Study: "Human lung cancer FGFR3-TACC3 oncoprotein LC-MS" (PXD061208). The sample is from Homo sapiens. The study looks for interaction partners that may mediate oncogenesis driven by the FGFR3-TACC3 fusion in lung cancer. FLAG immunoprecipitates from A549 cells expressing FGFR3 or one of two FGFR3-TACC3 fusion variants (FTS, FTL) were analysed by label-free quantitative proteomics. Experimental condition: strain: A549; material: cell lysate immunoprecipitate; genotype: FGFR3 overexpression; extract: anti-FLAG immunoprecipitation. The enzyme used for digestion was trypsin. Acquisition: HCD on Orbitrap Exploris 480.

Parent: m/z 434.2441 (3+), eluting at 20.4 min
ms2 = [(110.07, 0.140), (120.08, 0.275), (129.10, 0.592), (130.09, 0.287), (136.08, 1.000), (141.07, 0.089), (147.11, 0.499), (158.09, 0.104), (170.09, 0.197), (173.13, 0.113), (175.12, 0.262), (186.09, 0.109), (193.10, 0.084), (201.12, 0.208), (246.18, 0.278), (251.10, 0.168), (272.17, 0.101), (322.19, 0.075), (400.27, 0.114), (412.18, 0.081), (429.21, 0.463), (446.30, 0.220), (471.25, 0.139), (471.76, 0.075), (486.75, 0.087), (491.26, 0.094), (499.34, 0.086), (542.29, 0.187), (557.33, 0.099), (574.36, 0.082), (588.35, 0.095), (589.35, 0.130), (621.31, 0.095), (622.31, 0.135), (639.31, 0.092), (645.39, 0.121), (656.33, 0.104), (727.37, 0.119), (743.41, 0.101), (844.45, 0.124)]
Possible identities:
1. KNADLNAQTVVK (99%)
Modifications: none
Calculated mass: 1299.7147 Da
Mass error: -3.2 ppm
Intensity explained: 45%
Backbone bonds with an ion: 8 of 11
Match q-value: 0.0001
Protein match: Protein PRRC2C (PRRC2C, Q9Y520)
Location: 1515-1526
Measured neutral mass: 1299.710 Da
Order not fixed by the main ion series: K1-D4
Matched peaks:
mz,ion
129.10,y1-18
130.09,y1-17
147.11,y1
173.13,y3^2
246.18,y2
412.18,b4-17
429.21,b4
446.30,y4
542.29,b5
557.33,y5-17
574.36,y5
639.31,b6-17
645.39,y6
656.33,b6
727.37,b7